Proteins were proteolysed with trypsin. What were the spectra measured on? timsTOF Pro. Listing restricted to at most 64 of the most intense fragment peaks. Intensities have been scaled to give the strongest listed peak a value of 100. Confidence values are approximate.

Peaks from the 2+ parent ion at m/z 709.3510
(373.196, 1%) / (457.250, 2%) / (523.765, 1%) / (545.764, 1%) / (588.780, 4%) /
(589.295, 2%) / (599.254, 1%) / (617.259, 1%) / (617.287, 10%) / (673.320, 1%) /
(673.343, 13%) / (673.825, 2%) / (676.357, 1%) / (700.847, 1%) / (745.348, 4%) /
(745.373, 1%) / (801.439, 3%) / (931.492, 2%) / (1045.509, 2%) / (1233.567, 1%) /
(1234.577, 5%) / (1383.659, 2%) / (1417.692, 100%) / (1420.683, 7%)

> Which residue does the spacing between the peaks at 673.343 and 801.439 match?
The step is 128.096; lysine (K) has residue mass 128.095 and matches it.

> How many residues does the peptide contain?
A total of 13 residues.

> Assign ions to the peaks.
y10^2 588.78, b6-H2O 599.25, b6 617.26, y11^2 617.29, y6 673.34, y12^2 673.83, b7 745.35, y7 801.44, y9 1045.51, y11 1233.57, parent 1417.69

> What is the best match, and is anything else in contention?
#1 AIGMDEKPAQAMR: confident

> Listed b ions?
b6 and b7.

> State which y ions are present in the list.
y6, y7, y9, y10, y11 and y12.